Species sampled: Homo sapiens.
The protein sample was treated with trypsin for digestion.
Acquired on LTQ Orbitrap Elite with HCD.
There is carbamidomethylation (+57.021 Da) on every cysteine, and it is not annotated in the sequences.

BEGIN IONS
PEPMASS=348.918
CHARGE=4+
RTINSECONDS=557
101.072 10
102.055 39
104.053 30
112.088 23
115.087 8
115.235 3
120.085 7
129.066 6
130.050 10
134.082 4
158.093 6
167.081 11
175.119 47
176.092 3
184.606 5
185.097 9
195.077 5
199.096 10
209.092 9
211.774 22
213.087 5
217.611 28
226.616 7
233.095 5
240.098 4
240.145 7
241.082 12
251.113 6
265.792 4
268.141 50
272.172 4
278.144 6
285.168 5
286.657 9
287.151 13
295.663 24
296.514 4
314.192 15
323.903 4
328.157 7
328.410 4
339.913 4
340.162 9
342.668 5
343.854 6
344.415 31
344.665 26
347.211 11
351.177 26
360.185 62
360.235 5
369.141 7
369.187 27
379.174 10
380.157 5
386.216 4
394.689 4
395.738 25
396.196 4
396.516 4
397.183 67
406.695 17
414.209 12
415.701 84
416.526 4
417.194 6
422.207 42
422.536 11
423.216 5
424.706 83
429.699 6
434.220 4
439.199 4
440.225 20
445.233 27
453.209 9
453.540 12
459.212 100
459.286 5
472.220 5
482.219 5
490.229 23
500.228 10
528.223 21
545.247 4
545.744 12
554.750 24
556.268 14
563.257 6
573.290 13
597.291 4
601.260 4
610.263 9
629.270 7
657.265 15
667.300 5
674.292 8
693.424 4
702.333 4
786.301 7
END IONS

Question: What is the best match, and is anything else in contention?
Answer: QREMEEQMRR
Estimated confidence: 99%

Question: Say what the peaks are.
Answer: 175.119 is y1; 295.663 is y4++; 360.185 is y5++; 424.706 is y6++; 490.229 is y7++; 554.750 is y8++; 285.168 is b2; 414.209 is b3; 545.247 is b4; 674.292 is b5; 158.093 is y1-NH3; 314.192 is y2-NH3; 445.233 is y3-NH3; 573.290 is y4-NH3; 287.151 is y4-NH3++; 702.333 is y5-NH3; 351.177 is y5-H2O++; 415.701 is y6-H2O++; 545.744 is y8-H2O++; 268.141 is b2-NH3; 134.082 is b2-H2O++; 396.196 is b3-H2O; 397.183 is b3-NH3; 199.096 is b3-NH3++; 528.223 is b4-NH3; 657.265 is b5-NH3; 786.301 is b6-NH3; 601.260 is b9-NH3++; 101.072 is a1; 386.216 is a3; 344.415 is precursor-H2O++++; 344.665 is precursor-NH3++++; 417.194 is REM internal; 102.055 is imm E; 104.053 is imm M; 112.088 is imm R-NH3

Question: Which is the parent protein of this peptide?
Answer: Splicing factor, proline- and glutamine-rich (SFPQ, P23246), residues 582 to 591.

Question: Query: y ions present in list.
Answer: y1, y4, y5, y6, y7 and y8.

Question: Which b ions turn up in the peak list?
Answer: b2, b3, b4 and b5.